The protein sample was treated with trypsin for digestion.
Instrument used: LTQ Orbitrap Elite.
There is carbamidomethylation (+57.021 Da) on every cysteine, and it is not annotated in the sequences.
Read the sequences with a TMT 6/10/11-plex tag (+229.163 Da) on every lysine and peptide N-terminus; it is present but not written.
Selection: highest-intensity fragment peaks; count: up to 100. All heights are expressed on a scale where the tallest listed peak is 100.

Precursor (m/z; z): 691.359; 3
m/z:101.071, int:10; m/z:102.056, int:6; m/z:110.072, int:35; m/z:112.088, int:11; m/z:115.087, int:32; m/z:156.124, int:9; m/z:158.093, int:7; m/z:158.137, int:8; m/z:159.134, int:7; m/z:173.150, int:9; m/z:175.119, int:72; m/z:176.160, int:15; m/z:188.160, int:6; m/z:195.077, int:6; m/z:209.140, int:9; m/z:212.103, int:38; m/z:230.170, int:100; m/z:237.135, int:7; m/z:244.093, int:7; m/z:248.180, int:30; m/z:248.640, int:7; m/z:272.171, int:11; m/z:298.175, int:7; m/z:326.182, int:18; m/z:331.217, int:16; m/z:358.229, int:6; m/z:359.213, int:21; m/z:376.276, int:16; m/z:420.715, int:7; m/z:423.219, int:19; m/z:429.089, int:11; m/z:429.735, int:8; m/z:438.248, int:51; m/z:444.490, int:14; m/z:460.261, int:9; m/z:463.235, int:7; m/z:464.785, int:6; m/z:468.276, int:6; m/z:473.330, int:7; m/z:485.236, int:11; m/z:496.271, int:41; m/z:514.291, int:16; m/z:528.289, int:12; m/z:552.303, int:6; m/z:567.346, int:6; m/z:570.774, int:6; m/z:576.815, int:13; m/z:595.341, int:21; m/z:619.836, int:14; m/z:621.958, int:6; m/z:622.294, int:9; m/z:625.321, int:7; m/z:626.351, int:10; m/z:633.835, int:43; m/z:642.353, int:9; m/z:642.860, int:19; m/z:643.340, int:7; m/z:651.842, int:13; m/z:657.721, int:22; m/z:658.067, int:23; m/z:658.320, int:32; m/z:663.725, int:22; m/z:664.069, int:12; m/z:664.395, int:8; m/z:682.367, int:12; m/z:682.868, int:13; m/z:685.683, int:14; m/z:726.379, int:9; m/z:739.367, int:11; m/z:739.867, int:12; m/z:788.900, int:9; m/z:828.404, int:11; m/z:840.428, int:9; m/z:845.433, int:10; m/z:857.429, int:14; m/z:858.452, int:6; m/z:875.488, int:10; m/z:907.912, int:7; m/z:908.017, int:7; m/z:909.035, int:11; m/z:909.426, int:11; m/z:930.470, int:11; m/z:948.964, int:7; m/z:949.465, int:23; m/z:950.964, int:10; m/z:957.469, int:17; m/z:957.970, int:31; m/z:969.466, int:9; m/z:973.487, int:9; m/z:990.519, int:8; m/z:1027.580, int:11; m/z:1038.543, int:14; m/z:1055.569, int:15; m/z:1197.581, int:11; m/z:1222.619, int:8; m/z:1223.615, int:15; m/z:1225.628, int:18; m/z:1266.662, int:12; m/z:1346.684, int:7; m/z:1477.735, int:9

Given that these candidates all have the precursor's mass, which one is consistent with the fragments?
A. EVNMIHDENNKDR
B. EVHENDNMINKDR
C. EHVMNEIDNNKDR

The answer is EHVMNEIDNNKDR, option C. For the b and y ions, the match counts are 7 for A, 8 for B and 21 for C.

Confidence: 99%
Identified fragments:
  230.17 cleaved tag
  175.12 y1
  438.25 y5^2+
  496.27 b2
  110.07 H immonium
  595.34 b3
  359.21 b1
  331.22 a1
  857.43 y12^2+
  685.68 p-17^3+
  739.87 y10^2+ isotope
  112.09 R-17 immonium
  1197.58 b8
  485.24 b6^2+
  739.37 y10^2+
  875.49 y5
  726.38 b4
  840.43 b5
  969.47 b6
  788.90 y11^2+
  1477.74 y10
  973.49 y6-17
  990.52 y6
  429.74 y5-17^2+
  248.64 b2^2+
  158.09 y1-17
  420.72 b5^2+
  1346.68 y9
  298.18 b3^2+
  468.28 a2
  552.30 y7^2+
  102.06 E immonium
  567.35 a3